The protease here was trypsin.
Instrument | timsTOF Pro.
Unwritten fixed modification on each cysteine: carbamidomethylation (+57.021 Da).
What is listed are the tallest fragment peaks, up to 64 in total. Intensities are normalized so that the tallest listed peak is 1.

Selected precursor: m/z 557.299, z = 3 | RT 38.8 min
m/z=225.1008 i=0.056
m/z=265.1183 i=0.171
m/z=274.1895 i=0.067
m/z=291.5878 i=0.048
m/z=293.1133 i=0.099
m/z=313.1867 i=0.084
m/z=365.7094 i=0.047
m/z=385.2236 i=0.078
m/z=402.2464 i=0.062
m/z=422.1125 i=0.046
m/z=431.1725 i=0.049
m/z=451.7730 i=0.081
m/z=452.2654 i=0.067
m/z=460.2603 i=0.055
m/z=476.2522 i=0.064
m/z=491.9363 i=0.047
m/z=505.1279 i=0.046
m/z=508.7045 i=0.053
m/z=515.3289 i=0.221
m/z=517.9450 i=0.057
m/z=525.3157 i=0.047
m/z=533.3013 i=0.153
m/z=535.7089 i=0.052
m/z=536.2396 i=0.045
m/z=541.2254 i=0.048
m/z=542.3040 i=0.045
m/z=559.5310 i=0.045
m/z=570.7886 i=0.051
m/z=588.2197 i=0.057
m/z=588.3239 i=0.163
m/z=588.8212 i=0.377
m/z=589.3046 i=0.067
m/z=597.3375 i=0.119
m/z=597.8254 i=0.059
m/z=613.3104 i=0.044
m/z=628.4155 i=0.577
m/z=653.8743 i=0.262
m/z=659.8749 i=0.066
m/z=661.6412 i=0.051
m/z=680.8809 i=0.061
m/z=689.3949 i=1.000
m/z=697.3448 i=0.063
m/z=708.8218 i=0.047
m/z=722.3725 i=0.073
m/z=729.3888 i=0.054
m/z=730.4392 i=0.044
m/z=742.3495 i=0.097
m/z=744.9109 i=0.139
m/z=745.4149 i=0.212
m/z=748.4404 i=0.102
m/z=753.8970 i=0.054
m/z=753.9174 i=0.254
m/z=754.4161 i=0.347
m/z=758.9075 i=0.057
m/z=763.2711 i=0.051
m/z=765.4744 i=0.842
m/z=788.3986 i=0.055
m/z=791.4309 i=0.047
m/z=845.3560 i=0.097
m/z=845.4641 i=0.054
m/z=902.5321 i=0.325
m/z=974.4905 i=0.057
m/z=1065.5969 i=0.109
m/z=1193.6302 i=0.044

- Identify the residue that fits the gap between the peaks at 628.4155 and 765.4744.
  Spacing 137.0589 -> histidine (H), residue mass 137.0589.

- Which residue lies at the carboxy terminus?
  Arginine, R.

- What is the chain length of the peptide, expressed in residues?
  Number of residues: 13.

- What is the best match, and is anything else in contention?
  YEAIQYHHLLQVR
Conf.: firm
Lower-ranked matches: none

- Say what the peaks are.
  274.1895 [y2]; 402.2464 [y3]; 515.3289 [y4]; 628.4155 [y5]; 765.4744 [y6]; 902.5321 [y7]; 451.7730 [y7 2+]; 1065.5969 [y8]; 533.3013 [y8 2+]; 597.3375 [y9 2+]; 653.8743 [y10 2+]; 689.3949 [y11 2+]; 753.9174 [y12 2+]; 293.1133 [b2]; 385.2236 [y3-NH3]; 748.4404 [y6-NH3]; 588.8212 [y9-NH3 2+]; 680.8809 [y11-NH3 2+]; 744.9109 [y12-H2O 2+]; 265.1183 [a2]; 313.1867 [int AIQ]; 476.2522 [int AIQY]; 745.4149 [y12-H2O 2+ isotope]; 754.4161 [y12 2+ isotope]

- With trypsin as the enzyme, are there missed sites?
  The peptide contains none.

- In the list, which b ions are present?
  b2.

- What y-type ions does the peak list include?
  y2, y3, y4, y5, y6, y7, y8, y9, y10, y11 and y12.

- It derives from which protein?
  Uncharacterized protein (XAT740_LOCUS18005, A0A814NN56, Adineta ricciae), residues 58 to 70.